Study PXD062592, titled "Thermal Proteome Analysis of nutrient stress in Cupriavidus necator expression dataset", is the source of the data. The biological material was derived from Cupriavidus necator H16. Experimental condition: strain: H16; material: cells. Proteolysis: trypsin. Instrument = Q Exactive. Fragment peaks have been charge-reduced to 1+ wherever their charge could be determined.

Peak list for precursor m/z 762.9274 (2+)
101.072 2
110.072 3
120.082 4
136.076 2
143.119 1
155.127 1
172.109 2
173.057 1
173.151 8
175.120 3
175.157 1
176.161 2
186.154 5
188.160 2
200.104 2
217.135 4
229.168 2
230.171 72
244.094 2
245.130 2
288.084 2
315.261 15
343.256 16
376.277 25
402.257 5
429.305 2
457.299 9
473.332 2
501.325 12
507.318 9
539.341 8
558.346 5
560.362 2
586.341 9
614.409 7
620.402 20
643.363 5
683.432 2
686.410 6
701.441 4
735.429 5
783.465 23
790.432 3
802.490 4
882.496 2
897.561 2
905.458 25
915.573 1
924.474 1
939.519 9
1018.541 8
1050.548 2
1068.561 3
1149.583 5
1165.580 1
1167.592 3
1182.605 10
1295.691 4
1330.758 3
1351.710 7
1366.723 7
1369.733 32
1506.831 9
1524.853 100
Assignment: [TMT6plex]-INEGFDLMK[TMT6plex]
P(correct): 99%
Error: -1.4 ppm; Bonds covered: 8 of 8; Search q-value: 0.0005; Neutral mass: 1523.840 Da; Residues the ladder does not order: none
Fragment ions:
101.072 2 ?
110.072 3 ?
120.082 4 immonium F
136.076 2 ?
143.119 1 ?
155.127 1 ?
172.109 2 ?
173.057 1 ?
173.151 8 ?
175.120 3 ?
175.157 1 ?
176.161 2 ?
186.154 5 ?
188.160 2 ?
200.104 2 ?
217.135 4 ?
229.168 2 ?
230.171 72 cleaved tag
244.094 2 ?
245.130 2 ?
288.084 2 ?
315.261 15 a1
343.256 16 b1
376.277 25 y1
402.257 5 ?
429.305 2 a2
457.299 9 b2
473.332 2 ?
501.325 12 ?
507.318 9 y2
539.341 8 ?
558.346 5 a3
560.362 2 ?
586.341 9 b3
614.409 7 ?
620.402 20 y3
643.363 5 b4
683.432 2 ?
686.410 6 ?
701.441 4 ?
735.429 5 y4
783.465 23 ?
790.432 3 b5
802.490 4 ?
882.496 2 y5
897.561 2 ?
905.458 25 b6
915.573 1 ?
924.474 1 ?
939.519 9 y6
1018.541 8 b7
1050.548 2 y7-H2O
1068.561 3 y7
1149.583 5 b8
1165.580 1 y8-NH3
1167.592 3 ?
1182.605 10 y8
1295.691 4 ?
1330.758 3 ?
1351.710 7 ?
1366.723 7 ?
1369.733 32 ?
1506.831 9 ?
1524.853 100 prec